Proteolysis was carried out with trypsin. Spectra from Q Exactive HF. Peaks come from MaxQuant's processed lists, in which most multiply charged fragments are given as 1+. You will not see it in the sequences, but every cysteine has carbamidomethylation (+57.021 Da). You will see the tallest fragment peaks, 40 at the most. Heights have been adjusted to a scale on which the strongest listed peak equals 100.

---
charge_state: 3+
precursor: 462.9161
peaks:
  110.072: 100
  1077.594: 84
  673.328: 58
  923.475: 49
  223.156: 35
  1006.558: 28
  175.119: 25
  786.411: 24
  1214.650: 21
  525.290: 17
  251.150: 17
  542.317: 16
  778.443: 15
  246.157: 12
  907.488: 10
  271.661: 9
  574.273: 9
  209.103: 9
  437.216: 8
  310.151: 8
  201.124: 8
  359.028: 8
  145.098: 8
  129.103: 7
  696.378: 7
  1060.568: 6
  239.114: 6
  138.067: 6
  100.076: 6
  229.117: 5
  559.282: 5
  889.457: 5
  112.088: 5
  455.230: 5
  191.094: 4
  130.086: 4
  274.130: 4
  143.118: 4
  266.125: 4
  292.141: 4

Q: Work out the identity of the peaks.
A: y1 = 175.119 | y4 = 542.317 | y4^2 = 271.661 | y6 = 778.443 | y7 = 907.488 | y8 = 1006.558 | y9 = 1077.594 | y10 = 1214.650 | b3 = 310.151 | y4-NH3 = 525.290 | y9-NH3 = 1060.568 | b3-H2O = 292.141 | a2 = 145.098 | int VE-CO = 201.124 | int HA = 209.103 | int VE = 229.117 | int TH = 239.114 | int HAVE = 437.216 | imm H = 110.072 | imm R-NH3 = 112.088

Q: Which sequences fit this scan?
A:
1. ATHAVEHVPNRR	0.99

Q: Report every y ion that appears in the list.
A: y1, y4, y6, y7, y8, y9 and y10.

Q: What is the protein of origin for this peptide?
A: DUF6895 domain-containing protein (SRIMR7_36805, A0ABY3ZC97), residues 130 to 141.

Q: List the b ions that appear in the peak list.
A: b3.

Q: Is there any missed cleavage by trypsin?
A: Uncut after R11; total 1.